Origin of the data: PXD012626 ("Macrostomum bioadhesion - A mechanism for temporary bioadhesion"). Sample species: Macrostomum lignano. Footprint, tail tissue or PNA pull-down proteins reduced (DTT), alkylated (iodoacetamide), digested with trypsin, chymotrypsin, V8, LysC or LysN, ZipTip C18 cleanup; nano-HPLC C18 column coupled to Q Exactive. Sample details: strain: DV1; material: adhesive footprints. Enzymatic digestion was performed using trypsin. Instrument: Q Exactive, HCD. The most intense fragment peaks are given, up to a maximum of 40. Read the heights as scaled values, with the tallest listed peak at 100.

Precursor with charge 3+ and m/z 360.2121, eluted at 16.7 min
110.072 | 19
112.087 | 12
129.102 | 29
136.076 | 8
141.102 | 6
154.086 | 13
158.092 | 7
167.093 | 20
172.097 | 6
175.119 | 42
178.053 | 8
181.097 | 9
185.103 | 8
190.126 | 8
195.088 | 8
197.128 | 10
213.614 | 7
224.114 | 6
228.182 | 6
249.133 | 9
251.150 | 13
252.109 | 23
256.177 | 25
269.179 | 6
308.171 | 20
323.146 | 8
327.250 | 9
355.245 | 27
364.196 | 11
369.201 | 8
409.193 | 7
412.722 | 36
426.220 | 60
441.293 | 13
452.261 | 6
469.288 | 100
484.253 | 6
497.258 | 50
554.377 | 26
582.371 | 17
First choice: RVVNIAGH(+57.02)R (very likely)
Chemical formula: C45H79N19O12
Monoisotopic mass: 1077.6156 Da
Precursor mass error: -1.0 ppm
Intensity explained: 70%
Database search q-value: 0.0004
Residues whose order the peaks leave open: R1-V2
Fragment annotation: 469.288 b4 | 426.220 y3 | 497.258 y4 | 175.119 y1 | 355.245 b3 | 554.377 a5 | 256.177 b2 | 252.109 internal GH(+57.02) | 110.072 imm. H | 582.371 b5 | 441.293 a4 | 112.087 imm. R-NH3 | 249.133 y4++ | 327.250 a3 | 369.201 y2 | 323.146 internal AGH(+57.02) | 185.103 y2++ | 158.092 y1-NH3 | 409.193 y3-NH3 | 213.614 y3++ | 224.114 internal GH(+57.02)-CO | 452.261 b4-NH3 | 228.182 a2